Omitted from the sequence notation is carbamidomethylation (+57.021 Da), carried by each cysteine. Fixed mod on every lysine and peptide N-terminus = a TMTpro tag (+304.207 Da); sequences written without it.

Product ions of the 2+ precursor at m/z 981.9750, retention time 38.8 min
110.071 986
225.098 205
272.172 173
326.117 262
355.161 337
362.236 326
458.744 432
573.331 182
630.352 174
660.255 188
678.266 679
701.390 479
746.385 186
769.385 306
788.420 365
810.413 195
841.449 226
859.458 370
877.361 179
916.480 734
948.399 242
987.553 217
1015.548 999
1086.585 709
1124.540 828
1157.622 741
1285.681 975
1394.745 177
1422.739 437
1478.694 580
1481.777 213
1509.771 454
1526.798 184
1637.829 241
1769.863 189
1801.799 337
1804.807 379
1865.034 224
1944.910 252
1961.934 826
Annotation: 326.117 -> y2 +CF, 678.266 -> y5 +HSQ, 877.361 -> y7 +AQ, 948.399 -> y8 +A, 362.236 -> b1 +G, 573.331 -> b3 +PN, 630.352 -> b4 +G, 701.390 -> b5 +A, 788.420 -> b6 +S, 859.458 -> b7 +A, 916.480 -> b8 +G, 1015.548 -> b9 +V, 1086.585 -> b10 +A, 1157.622 -> b11 +A, 1285.681 -> b12 +Q, 1422.739 -> b13 +H, 1509.771 -> b14 +S, 1637.829 -> b15 +Q, 660.255 -> y5-H2O, 841.449 -> b7-H2O, 746.385 -> b14-H2O²⁺, 810.413 -> b15-H2O²⁺, 987.553 -> a9, 1394.745 -> a13, 1481.777 -> a14, 225.098 -> int(HS), 110.071 -> imm. H
Interpretation: GPNGASAGVAAQHSQCF
Reliability: 99%
Calculated monoisotopic mass: 1961.9338 Da; Precursor error: +0.8 ppm; Share of listed intensity explained: 69%; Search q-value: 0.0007; Organism: Rattus norvegicus; Termini: one end was not made by the enzyme; Order taken from the database: P2-N3, C16-F17

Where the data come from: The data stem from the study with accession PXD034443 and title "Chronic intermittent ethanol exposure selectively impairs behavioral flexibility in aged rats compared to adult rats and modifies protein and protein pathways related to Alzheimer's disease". The sample is from Rattus norvegicus. The sample: material: hippocampus; time: aged (70 weeks old at start); tmt mix: ethanol gavage and water gavage rats; fraction: 18. The proteins underwent trypsin digestion. What were the spectra measured on? Q Exactive HF.